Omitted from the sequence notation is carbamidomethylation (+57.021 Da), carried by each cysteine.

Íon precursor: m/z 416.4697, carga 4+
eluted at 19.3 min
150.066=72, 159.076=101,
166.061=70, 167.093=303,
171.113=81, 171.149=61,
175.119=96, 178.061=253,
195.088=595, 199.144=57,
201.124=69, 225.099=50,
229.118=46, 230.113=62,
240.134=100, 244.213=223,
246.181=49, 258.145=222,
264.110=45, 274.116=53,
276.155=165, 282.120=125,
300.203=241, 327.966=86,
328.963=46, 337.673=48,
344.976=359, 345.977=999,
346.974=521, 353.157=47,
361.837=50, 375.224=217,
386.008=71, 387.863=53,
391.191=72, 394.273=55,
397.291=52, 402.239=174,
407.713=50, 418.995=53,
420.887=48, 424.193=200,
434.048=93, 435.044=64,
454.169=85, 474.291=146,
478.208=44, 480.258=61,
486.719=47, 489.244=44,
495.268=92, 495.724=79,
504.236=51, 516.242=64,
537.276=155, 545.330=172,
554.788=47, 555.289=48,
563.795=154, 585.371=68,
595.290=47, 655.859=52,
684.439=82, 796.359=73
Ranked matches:
  GHSAAIHSNDKAVVEK (confidence 99%)
Theoretical neutral mass: 1661.8485 Da; Error: +0.7 ppm; Bond coverage: 11 of 15; Precursor neutral mass: 1661.850 Da; Order taken from the database: G1-H2, S8-D10, E15-K16
Peak identities: y2 (276.155); y3 (375.224); y4 (474.291); y5 (545.330); y9^2 (495.268); y10^2 (563.795); y12^2 (655.859); b2 (195.088); b3 (282.120); b4 (353.157); b5 (424.193); b6 (537.276); b7^2 (337.673); b10^2 (495.724); b12^2 (595.290); y2-18 (258.145); y10-18^2 (554.788); y10-17^2 (555.289); b3-18 (264.110); b10-18^2 (486.719); a2 (167.093); SAA internal (230.113); HSND internal (454.169)

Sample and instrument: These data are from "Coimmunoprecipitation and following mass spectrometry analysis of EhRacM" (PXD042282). Source organism: Entamoeba histolytica HM-1:IMSS. The sample: strain: HM-1:IMSS; material: trophozoites; genotype: HA-EhRacM overexpression; treatment: DSP crosslinking; medium: BIS medium; extract: anti-HA co-immunoprecipitation eluate. The protein sample was treated with trypsin for digestion. The experiment used Orbitrap Fusion Lumos as its mass spectrometer.